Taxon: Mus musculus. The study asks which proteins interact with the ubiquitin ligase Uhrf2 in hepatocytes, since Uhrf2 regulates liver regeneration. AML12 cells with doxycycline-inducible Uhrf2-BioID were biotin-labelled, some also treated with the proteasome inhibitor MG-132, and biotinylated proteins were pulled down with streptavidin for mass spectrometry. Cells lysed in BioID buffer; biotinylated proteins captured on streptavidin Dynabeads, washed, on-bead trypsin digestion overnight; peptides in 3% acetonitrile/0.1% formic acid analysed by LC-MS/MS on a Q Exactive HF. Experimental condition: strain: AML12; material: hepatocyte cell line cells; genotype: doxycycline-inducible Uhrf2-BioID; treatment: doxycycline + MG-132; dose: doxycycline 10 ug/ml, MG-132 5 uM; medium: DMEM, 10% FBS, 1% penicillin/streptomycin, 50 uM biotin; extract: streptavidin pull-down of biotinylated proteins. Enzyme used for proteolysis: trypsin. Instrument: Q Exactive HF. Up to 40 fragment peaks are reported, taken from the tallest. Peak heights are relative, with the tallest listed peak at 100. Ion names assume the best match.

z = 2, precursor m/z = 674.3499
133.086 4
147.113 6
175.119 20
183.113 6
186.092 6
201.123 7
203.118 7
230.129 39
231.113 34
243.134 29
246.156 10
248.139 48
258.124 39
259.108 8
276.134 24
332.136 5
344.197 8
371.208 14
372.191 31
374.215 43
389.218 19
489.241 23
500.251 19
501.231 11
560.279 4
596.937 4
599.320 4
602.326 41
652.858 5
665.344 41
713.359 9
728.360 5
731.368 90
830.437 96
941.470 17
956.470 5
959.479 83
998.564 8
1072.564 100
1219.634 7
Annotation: 175.12 y1 | 243.13 int. LE | 246.16 y2 | 248.14 a2 | 258.12 b2-H2O | 259.11 b2-NH3 | 276.13 b2 | 371.21 b3-H2O | 372.19 b3-NH3 | 374.22 y3 | 389.22 b3 | 489.24 y4 | 500.25 b4-H2O | 501.23 b4-NH3 | 599.32 b5-H2O | 602.33 y5 | 665.34 precursor-H2O++ | 713.36 y6-H2O | 728.36 b6-H2O | 731.37 y6 | 830.44 y7 | 941.47 y8-H2O | 956.47 b8-H2O | 959.48 y8 | 1072.56 y9 | 1219.63 y10
Suggested sequence: QFLEVELDQAR
Chance of being right: 0.99
Alternative assignments: none close
Formula: C59H94N16O20
Theoretical neutral mass: 1346.6830 Da
Error: +1.6 ppm
Bond coverage: 10 of 10
Taxon: Mus musculus
Precursor neutral mass: 1346.685 Da
Stretches of unproven order: none